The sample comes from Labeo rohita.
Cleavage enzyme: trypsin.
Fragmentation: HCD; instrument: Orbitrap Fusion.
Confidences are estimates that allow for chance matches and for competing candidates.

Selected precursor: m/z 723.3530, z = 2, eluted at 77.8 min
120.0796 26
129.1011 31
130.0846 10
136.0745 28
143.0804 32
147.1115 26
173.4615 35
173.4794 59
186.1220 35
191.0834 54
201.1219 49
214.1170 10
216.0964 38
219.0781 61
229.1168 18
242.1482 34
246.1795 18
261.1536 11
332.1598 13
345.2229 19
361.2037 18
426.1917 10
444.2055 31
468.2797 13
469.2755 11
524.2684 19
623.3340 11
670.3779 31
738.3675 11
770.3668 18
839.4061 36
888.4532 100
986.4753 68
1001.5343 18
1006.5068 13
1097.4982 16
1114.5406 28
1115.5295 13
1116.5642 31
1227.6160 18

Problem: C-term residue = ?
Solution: Lysine [K].

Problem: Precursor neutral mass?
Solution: 1444.691 Da, obtained as 2 × (m/z − 1.00728).

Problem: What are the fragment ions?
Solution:
y1 147.1115
y2 246.1795
y3 361.2037
y4 524.2684
y5 623.3340
y6 738.3675
y7 839.4061
y8 986.4753
y9 1114.5406
y10 1227.6160
b2 219.0781
b3 332.1598
y1-H2O 129.1011
y1-NH3 130.0846
y9-NH3 1097.4982
a2 191.0834
int. LQ 242.1482
imm(F) 120.0796
imm(Y) 136.0745

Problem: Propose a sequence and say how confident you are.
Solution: SMLQFTDVYDVK (confident)
Probably mixed in: SGAIDLPMVTDGIR (2+), giving b3 216.0964, y3 345.2229, b5 444.2055, y8 888.4532, y9 1001.5343, y10 1116.5642